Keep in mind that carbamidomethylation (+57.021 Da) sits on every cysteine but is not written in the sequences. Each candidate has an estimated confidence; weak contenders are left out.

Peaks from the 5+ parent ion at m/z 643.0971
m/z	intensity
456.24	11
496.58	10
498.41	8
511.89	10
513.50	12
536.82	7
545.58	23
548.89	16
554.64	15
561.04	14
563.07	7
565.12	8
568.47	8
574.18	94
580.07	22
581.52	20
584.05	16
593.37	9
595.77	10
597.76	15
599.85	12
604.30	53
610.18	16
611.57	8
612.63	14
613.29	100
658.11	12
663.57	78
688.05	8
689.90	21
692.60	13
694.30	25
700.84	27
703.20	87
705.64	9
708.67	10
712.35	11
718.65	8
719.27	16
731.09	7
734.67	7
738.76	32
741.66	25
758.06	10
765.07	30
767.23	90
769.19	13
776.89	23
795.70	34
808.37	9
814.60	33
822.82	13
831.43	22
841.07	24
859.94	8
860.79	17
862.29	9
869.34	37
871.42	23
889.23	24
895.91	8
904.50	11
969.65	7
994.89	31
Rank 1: AKKYQTAGFTQPDDQGAEEGPLAHADDHVD, probability 90%
Mods: none
Chemical formula: C137H203N39O51
Precursor error: +0.0 ppm
Explained intensity: 26%
Source protein: Mannan polymerase II complex anp1 subunit (anp1, O74745)
Organism: Schizosaccharomyces pombe
Observed mass: 3210.449 Da
Peak annotations: 498.41 (b9^2+), 613.29 (b11^2+), 663.57 (y19^3+), 767.23 (y15^2+), 808.37 (y7), 859.94 (b16-H2O^2+), 869.34 (b16^2+), 904.50 (b17^2+), 994.89 (y19^2+)

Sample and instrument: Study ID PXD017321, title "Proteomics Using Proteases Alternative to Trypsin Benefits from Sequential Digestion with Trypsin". Organism(s): Schizosaccharomyces pombe OY26. Sample details: strain: oy26; material: whole cell lysate; extract: in-gel digest with GluC. The proteins underwent Glu-C digestion. Fragmentation was carried out by CID, with LTQ Orbitrap Elite as the instrument. Fragment tolerance: 0.5 m/z.